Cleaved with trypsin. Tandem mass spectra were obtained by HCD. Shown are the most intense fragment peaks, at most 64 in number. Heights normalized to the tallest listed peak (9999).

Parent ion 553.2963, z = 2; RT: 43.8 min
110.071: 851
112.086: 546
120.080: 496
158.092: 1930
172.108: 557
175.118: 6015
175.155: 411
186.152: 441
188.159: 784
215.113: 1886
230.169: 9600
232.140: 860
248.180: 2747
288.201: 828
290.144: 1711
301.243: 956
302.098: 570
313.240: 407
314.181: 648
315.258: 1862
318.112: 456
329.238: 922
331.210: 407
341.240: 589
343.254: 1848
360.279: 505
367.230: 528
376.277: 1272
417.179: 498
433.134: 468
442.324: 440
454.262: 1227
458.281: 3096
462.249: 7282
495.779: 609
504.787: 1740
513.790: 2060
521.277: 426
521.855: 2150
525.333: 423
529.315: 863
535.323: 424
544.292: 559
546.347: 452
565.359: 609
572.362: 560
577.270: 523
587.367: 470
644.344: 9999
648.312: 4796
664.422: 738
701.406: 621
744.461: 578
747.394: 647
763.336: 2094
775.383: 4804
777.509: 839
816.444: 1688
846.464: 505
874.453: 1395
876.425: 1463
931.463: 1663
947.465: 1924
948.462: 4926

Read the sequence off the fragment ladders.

The precursor m/z of 553.2963 at charge 2+ translates to a neutral mass of 1104.578 Da.

y series, read from the C-terminus, beginning at water plus a proton (19.018):
y1 175.118: +156.100 = R
y2 232.140: +57.022 = G
y3 331.210: +99.070 = V
y4 462.249: +131.039 = M
y5 577.270: +115.021 = D
y6 648.312: +71.042 = A
y7 763.336: +115.024 = D
Mass difference, last y ion to MH+: 342.25 = L/I with the terminal +229.16

b series | from N-terminus | start H+ (1.007):
b1 343.254: +342.247 = L/I with the terminal +229.16
b2 458.281: +115.027 = D
b3 529.315: +71.034 = A
b4 644.344: +115.029 = D
b5 775.383: +131.039 = M
b6 874.453: +99.070 = V
Last b ion to MH+ minus water: 213.12 = possibly G + R, or N + V (order not shown)

It matches (tmt)-IDADMVGR, which is 1104.580 Da by calculation. The masses do not tell L from I, so that choice is not read from the ladders.

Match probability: 0.99
What each peak is: 644.344 [b4] | 230.169 [cleaved tag] | 462.249 [y4] | 175.118 [y1] | 775.383 [b5] | 648.312 [y6] | 458.281 [b2] | 763.336 [y7] | 158.092 [y1-NH3] | 215.113 [y2-NH3] | 315.258 [a1] | 343.254 [b1] | 874.453 [b6] | 529.315 [b3] | 232.140 [y2] | 314.181 [y3-NH3] | 747.394 [a5] | 302.098 [DAD internal] | 544.292 [p-H2O^2+] | 112.086 [R-NH3 immonium] | 577.270 [y5] | 417.179 [ADMV internal] | 318.112 [ADM internal] | 331.210 [y3]